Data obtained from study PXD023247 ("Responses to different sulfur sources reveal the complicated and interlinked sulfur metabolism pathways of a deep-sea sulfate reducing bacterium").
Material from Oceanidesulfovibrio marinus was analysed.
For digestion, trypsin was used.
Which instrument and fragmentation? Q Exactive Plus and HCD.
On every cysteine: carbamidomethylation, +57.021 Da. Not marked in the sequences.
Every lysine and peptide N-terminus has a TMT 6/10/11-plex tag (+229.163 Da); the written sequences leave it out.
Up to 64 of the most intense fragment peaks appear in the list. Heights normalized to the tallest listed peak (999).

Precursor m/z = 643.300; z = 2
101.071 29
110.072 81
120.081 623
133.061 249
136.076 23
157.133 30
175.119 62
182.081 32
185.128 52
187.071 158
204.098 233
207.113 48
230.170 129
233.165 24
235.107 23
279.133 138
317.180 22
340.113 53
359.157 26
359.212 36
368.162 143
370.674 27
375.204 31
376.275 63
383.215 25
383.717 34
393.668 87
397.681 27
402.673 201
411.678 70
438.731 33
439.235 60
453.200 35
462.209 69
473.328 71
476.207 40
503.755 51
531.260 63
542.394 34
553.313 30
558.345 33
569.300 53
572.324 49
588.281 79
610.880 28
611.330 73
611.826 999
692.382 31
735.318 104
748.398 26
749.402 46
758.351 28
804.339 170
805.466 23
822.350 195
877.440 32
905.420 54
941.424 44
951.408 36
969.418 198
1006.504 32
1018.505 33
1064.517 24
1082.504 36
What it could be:
* GEDGM(+15.99)SFIAN [very high, 99%]
Formula: C51[13C]4H85N12[15N]O20S | Calculated monoisotopic mass: 1284.5859 Da | Share of listed intensity explained: 43% | Bond coverage: 7 of 9
Marked peaks: [(120.081, "imm(F)"), (133.061, "y(1)"), (187.071, "y(2)-NH3"), (204.098, "y(2)"), (230.170, "whole tag"), (317.180, "y(3)"), (531.260, "b(3)"), (588.281, "b(4)"), (735.318, "b(5)"), (758.351, "b(6)-CH4SO"), (804.339, "b(6)-H2O"), (822.350, "b(6)"), (905.420, "b(7)-CH4SO"), (941.424, "a(7)"), (951.408, "b(7)-H2O"), (969.418, "b(7)"), (1018.505, "b(8)-CH4SO"), (1082.504, "b(8)")]